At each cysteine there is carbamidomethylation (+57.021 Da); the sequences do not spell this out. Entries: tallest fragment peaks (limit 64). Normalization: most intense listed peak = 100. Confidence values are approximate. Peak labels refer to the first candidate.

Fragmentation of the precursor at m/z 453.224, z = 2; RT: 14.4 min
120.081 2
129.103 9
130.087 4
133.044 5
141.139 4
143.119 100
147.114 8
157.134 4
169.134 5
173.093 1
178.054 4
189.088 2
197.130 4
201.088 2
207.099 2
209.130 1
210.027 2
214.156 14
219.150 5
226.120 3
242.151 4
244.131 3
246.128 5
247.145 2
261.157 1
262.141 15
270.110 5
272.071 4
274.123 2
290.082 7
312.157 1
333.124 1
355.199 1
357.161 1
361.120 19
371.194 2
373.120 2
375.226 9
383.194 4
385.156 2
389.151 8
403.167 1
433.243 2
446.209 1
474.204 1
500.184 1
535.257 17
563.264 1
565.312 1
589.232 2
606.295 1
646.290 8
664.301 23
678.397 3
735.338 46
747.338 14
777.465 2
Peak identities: 129.10 y(1)-H2O | 130.09 y(1)-NH3 | 133.04 immonium C(cam) | 147.11 y(1) | 214.16 a(2) | 242.15 b(2) | 244.13 y(2)-H2O | 262.14 y(2) | 371.19 b(3) | 385.16 EIC-H2O internal | 389.15 ICD internal | 403.17 EIC internal | 535.26 y(4) | 646.29 y(5)-H2O | 664.30 y(5)
Call: IQEICDK [85%]
PTMs: only the fixed ones
Chemical formula: C37H64N10O14S
Bonds covered: 4 of 6
Residues the ladder does not order: I1-Q2, I4-C5

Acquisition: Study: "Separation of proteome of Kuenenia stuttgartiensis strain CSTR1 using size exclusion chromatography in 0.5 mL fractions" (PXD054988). Organism(s): Candidatus Kuenenia stuttgartensis. Sample details: run type: fraction series; strain: CSTR1; material: cell extract; extract: size exclusion fraction F17 (0.5 mL); fraction: F17. The digestion used trypsin. MS2 spectra: HCD, acquired on Orbitrap Fusion.